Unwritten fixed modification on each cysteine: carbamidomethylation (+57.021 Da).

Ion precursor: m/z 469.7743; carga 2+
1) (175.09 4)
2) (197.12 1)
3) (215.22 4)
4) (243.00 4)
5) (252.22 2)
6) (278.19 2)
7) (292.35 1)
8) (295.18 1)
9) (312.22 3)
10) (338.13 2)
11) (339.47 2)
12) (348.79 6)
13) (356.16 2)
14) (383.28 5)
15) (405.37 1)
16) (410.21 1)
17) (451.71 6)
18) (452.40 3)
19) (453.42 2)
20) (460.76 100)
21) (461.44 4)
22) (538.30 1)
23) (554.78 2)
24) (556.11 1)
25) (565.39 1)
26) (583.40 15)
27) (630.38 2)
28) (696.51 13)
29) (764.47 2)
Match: EILLSAHR
Confidence: 99%
Molecular formula: C41H71N13O12 | Calculated monoisotopic mass: 937.5345 Da | Precursor mass error: -0.5 ppm | Matched intensity: 82% | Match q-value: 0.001 | Stretches of unproven order: E1-I2, L4-S5
Peak identities: 175.09 y1 | 215.22 a2 | 243.00 b2 | 312.22 y2 | 348.79 y6 2+ | 356.16 b3 | 383.28 y3 | 460.76 p-H2O 2+ | 583.40 y5 | 696.51 y6

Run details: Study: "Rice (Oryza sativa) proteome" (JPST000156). Species of origin: Oryza sativa. Shotgun proteogenomics of undifferentiated cultured rice cells to build a proteome database that maps peptides to the rice genome and finds novel gene features. Tryptic digests were analysed unfractionated or after strong cation exchange or isoelectric focusing fractionation. Sample details: material: undifferentiated cultured cells; extract: tryptic digest. The protease used was trypsin. Acquisition instrument: LTQ Orbitrap. Fragments were measured at unit resolution, so match them within 0.5 m/z.